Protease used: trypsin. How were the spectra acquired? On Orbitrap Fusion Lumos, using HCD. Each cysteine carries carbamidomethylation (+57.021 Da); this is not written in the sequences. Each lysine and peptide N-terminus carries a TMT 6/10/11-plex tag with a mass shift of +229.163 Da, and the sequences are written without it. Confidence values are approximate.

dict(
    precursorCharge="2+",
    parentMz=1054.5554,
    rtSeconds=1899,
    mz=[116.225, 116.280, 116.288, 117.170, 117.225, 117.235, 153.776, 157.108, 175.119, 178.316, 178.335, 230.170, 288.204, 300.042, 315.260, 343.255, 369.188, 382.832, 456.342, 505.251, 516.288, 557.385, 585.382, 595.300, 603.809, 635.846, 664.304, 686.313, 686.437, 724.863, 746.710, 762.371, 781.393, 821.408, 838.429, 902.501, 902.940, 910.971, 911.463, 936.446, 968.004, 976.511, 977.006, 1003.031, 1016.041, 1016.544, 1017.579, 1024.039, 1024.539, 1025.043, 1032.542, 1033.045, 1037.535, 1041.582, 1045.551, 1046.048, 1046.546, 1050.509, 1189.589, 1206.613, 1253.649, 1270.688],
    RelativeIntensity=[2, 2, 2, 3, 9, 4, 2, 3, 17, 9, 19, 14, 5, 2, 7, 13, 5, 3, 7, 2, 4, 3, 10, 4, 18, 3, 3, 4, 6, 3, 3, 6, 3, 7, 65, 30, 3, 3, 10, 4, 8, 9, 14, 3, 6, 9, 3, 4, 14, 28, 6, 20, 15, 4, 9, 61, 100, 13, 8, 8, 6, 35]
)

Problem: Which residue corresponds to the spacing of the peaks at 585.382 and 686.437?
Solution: Spacing 101.055 -> threonine (T), residue mass 101.048.

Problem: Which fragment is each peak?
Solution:
175.119: y_1
288.204: y_2
516.288: y_4
838.429: y_7
1050.509: y_9
1206.613: y_10
603.809: y_10^2
762.371: y_13^2
343.255: b_1
456.342: b_2
585.382: b_3
686.437: b_4
902.501: b_6
1270.688: b_9
635.846: b_9^2
157.108: y_1-18
821.408: y_7-17
1189.589: y_10-17
595.300: y_10-17^2
1041.582: b_7-17
1253.649: b_9-17
315.260: a_1
557.385: a_3
1045.551: precursor-18^2
1046.048: precursor-17^2
369.188: internal DRP
230.170: whole tag
1046.546: precursor-17^2+i

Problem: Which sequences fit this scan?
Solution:
#1 LLETTDRPDGHQNNLR 99%

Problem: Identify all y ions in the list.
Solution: y1, y2, y4, y7, y9, y10 and y13.

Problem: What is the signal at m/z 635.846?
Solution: Ion b_9^2 is the peak at m/z 635.846: the first 9 residues (LLETTDRPD), charge 2+.